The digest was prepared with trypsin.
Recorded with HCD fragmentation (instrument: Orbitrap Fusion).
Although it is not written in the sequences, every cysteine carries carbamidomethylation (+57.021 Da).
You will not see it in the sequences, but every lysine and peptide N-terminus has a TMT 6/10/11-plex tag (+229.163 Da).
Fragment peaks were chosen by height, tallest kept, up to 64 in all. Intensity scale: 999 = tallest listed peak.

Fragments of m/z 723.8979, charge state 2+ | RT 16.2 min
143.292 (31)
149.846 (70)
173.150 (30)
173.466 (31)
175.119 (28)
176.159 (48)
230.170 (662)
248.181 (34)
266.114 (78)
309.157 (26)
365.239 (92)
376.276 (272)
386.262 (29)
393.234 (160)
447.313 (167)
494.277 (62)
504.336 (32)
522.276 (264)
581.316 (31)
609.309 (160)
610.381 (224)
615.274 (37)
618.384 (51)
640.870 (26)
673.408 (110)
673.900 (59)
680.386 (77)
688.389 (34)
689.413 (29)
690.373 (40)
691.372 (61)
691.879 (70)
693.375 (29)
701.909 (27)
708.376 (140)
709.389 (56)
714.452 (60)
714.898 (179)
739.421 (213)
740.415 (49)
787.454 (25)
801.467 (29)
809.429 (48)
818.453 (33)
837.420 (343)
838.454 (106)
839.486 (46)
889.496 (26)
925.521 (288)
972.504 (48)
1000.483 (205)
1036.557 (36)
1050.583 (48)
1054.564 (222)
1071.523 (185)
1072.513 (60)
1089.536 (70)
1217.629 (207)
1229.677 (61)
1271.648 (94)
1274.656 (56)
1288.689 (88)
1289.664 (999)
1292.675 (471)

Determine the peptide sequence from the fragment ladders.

From precursor m/z 723.8979 and charge 2+, the neutral mass comes to 1445.781 Da.

Beginning at water plus a proton (19.018), read the y ions from the C-terminus:
y1 376.276: +357.258 = K(+229.16)
y2 447.313: +71.037 = A
y3 610.381: +163.068 = Y
y4 739.421: +129.040 = E
y6 925.521: +186.100 = a mass that would fit S + V
y7 1054.564: +129.043 = E
Whole peptide (MH+) minus the last y ion: 392.22 = Y with the terminal +229.16

b series, read from the N-terminus, starting from a proton (1.007):
b1 393.234: +392.227 = Y with the terminal +229.16
b2 522.276: +129.042 = E
b3 609.309: +87.033 = S
b4 708.376: +99.067 = V
b5 837.420: +129.044 = E
b6 1000.483: +163.063 = Y
b7 1071.523: +71.040 = A
Remainder from the last b ion to MH+ minus water: 357.25 = K(+229.16)

matched_peptide = YESVEYAK; calculated_mass = 1445.781 Da.

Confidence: near certain
Fragment annotation:
- whole tag, 230.17
- b5+, 837.42
- y6+, 925.52
- y1+, 376.28
- b2+, 522.28
- y3+, 610.38
- y7+, 1054.56
- y4+, 739.42
- b6+, 1000.48
- b7+, 1071.52
- prec-H2O++, 714.90
- y2+, 447.31
- b1+, 393.23
- b3+, 609.31
- b4+, 708.38
- a1+, 365.24
- a4+, 680.39
- a2+, 494.28
- a5+, 809.43
- b4-H2O+, 690.37
- y7-H2O+, 1036.56
- a3+, 581.32